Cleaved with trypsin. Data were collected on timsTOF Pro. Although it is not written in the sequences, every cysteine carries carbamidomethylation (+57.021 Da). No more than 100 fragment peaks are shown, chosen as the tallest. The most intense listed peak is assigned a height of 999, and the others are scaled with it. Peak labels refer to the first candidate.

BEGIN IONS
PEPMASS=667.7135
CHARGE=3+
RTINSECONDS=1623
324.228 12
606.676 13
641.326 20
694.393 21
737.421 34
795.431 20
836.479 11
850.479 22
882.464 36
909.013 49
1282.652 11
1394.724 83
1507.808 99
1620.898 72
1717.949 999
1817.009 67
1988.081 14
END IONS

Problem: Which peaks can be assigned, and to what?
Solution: 694.393 -> y5; 795.431 -> y6; 882.464 -> y7; 641.326 -> y11²⁺; 1394.724 -> y12; 1507.808 -> y13; 1620.898 -> y14; 1717.949 -> y15; 1817.009 -> y16; 909.013 -> y16²⁺; 850.479 -> y15-H2O²⁺; 324.228 -> PIL internal

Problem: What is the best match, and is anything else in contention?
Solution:
1. AIVPILLDANVSTYDKIR | 0.99

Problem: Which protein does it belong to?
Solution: Syntaxin-binding protein 1 (Stxbp1, O08599), residues 389 to 406.

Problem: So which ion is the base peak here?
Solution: At m/z 1717.949 the ion is y15, which denotes the last 15 residues (PILLDANVSTYDKIR), charge 1+.